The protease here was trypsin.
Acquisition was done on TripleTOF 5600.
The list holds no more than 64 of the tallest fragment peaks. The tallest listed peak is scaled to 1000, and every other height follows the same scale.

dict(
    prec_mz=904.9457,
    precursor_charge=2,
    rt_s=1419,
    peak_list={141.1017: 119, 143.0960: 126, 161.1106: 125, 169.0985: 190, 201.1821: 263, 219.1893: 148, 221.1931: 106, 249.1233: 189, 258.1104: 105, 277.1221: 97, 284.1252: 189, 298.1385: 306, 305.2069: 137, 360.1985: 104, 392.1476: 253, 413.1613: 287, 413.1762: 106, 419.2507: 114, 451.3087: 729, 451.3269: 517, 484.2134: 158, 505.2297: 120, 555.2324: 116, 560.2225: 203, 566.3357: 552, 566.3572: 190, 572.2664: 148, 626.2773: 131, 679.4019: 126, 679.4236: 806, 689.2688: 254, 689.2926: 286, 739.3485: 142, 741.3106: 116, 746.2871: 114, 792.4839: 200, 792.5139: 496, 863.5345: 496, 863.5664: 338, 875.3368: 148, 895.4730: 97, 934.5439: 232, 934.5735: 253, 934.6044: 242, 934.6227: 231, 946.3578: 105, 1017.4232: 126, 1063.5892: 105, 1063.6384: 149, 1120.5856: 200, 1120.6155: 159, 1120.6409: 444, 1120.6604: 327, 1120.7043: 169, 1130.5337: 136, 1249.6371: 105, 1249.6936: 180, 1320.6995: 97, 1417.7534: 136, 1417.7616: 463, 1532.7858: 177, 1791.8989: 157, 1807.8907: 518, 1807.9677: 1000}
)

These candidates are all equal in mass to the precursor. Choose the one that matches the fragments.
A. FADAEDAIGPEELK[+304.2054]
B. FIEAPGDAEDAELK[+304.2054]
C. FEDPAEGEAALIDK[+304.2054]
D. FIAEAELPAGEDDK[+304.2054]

Result: C, FEDPAEGEAALIDK[+304.2054]. Number of matched b and y ions: 1 for A, 1 for B, 21 for C and 3 for D.

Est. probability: 0.99
Fragment assignments:
- int. PA-CO, 141.10
- int. PA, 169.10
- a2, 249.12
- int. AEG, 258.11
- b2, 277.12
- int. DPA, 284.13
- int. PAE, 298.14
- intact tag, 305.21
- b3, 392.15
- int. EDPA, 413.16
- y1, 451.33
- int. PAEGEA, 555.23
- b5, 560.22
- y2, 566.34
- y3, 679.42
- b6, 689.27
- b7, 746.29
- y4, 792.51
- y5, 863.53
- b8, 875.34
- y6, 934.57
- b9, 946.36
- b10, 1017.42
- y7, 1063.64
- y8, 1120.66
- b11, 1130.53
- y9, 1249.69
- y10, 1320.70
- y11, 1417.76
- y12, 1532.79